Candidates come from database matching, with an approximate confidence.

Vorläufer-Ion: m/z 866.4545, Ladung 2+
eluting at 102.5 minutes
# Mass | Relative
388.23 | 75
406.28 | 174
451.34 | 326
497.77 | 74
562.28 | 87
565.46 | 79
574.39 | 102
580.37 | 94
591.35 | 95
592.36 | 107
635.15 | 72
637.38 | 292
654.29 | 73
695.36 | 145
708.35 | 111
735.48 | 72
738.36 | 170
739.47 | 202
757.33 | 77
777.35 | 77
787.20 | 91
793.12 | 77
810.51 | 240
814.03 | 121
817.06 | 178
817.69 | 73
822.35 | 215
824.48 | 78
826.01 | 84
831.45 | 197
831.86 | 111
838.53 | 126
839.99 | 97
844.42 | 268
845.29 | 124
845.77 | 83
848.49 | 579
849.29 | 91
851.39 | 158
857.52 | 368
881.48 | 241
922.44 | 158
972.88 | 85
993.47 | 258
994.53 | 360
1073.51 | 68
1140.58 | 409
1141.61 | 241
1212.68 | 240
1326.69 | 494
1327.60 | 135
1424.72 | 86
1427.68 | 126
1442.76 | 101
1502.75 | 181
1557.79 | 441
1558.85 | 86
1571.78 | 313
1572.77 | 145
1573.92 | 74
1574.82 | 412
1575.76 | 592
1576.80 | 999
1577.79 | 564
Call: [TMTpro]-TWFAALFATEDR (firm)
Elemental formula: C75[13C]7H119N17[15N]2O22 | Calculated mass: 1730.8953 Da | Precursor mass error: -0.5 ppm | Matched intensity: 36% | Backbone bonds with an ion: 10 of 11 | Protein match: enoyl-CoA hydratase (KY5_5599, A0A291QGH4) | Location: 226-237 | Organism: Streptomyces formicae | Precursor neutral mass: 1730.894 Da
Fragment annotation:
* 1326.69 = y11
* 1557.79 = b11
* 1140.58 = y10
* 857.52 = p-H2O++
* 994.53 = b6
* 993.47 = y9
* 881.48 = b5
* 810.51 = b4
* 1212.68 = b8
* 739.47 = b3
* 406.28 = b1
* 738.36 = y6
* 851.39 = y7
* 922.44 = y8
* 1327.60 = y11 isotope
* 592.36 = b2
* 574.39 = b2-H2O
* 1442.76 = b10
* 591.35 = y5
* 1558.85 = b11 isotope
* 1424.72 = b10-H2O

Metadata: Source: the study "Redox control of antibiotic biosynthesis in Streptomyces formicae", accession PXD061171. Organism(s): Streptomyces formicae. Sample conditions: material: whole-cell biomass; medium: SFM agar; time: 5 days growth. Digestion of the proteins employed trypsin. MS instrument: Orbitrap Eclipse | fragmentation: CID. Expect fragment mass errors of up to 0.5 m/z.